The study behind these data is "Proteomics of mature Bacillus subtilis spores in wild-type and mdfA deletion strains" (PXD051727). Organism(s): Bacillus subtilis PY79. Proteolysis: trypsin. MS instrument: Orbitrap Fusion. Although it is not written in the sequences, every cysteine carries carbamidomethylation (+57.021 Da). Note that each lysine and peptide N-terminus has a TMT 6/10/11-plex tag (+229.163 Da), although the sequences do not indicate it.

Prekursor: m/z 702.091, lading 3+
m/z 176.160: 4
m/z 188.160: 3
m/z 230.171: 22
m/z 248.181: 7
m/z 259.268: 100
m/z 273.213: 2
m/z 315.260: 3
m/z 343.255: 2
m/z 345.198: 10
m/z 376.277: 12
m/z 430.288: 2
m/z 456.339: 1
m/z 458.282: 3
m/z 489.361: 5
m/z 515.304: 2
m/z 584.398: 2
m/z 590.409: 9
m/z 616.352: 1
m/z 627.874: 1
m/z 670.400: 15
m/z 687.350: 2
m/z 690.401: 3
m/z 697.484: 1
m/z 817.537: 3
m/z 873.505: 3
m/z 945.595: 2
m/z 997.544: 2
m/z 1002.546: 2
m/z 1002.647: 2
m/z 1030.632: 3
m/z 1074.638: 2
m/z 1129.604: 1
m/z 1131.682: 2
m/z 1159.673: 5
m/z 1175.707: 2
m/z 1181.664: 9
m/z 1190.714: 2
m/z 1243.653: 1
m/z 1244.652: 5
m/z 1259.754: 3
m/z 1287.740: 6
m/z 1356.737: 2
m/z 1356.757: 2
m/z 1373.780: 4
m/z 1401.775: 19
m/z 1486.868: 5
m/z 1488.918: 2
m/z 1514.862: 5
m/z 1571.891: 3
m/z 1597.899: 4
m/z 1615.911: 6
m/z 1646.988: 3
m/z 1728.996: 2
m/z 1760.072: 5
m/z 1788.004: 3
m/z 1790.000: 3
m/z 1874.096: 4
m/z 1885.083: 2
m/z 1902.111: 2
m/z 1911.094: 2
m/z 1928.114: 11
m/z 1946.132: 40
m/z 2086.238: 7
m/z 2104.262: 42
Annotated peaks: {"y1": 376.277, "y2": 489.361, "y3": 590.409, "y5": 817.537, "y6": 945.595, "y7": 1074.638, "y9": 1488.918, "y11": 1646.988, "y12": 1760.072, "b1": 345.198, "b2": 458.282, "b3": 515.304, "b4": 616.352, "b6": 1030.632, "b7": 1159.673, "b8": 1287.740, "b9": 1401.775, "b10": 1514.862, "b11": 1615.911, "b12": 1728.996, "b11-H2O": 1597.899, "a2": 430.288, "a7": 1131.682, "a9": 1373.780, "a10": 1486.868, "prec": 2104.262, "intact tag": 230.171}
Candidate sequences: {"DLGTGKEQNITIK": 0.99}
PTMs: only the fixed ones; Chemical formula: C84[13C]12H165N20[15N]3O28; From protein: Chaperone protein DnaK (dnaK, P17820); Residues whose order the peaks leave open: G5-K6